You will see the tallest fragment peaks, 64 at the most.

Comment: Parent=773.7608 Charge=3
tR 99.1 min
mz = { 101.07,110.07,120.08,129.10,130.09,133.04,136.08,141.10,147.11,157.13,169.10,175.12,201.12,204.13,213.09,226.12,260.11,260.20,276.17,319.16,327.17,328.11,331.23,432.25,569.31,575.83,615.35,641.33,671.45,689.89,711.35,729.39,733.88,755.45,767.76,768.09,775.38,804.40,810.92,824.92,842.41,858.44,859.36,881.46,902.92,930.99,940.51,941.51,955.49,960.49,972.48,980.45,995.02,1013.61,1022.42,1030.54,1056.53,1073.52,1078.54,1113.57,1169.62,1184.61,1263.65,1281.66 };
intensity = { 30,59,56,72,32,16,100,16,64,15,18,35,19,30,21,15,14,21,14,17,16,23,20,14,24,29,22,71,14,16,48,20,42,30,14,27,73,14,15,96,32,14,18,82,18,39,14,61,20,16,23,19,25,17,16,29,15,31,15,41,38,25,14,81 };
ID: RIVITGDADIDHDQVLVQAIK
Estimated confidence: confident
Not ruled out: none
PTMs: none | Elemental formula: C101H171N29O33 | Precursor mass error: +0.5 ppm | Protein match: Protein 4.1 (Epb41, P48193) | Position in protein: 813-833 | Organism: Mus musculus
Fragment annotation:
ion	m/z
Q immonium	101.07
H immonium	110.07
y1-18	129.10
y1-17	130.09
y1	147.11
y2	260.20
y3	331.23
y10(2+)	575.83
y6	671.45
y12(2+)	689.89
b13(2+)	711.35
b7	755.45
parent-18(3+)	767.76
parent-17(3+)	768.09
b14(2+)	775.38
b15(2+)	824.92
b16(2+)	881.46
b17(2+)	930.99
b9	941.51
b18(2+)	995.02
b19(2+)	1030.54
b11	1169.62
Looks chimeric with: VGTC[+57.0215]VSEGSYPAGTLSWHLDGK (3+, m/z 774.37): y2 204.13, y3 319.16, y4 432.25, y5 569.31, y7 842.41, y10 1113.57, y11 1184.61, y12 1281.66

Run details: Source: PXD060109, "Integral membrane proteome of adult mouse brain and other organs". Material from Mus musculus was analysed. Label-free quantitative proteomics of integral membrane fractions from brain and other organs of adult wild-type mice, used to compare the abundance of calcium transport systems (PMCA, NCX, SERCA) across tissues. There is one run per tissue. Recorded for this sample: genotype: wild type; material: lung; extract: integral membrane fraction (carbonate-extracted); time: adult. Enzyme used for proteolysis: trypsin.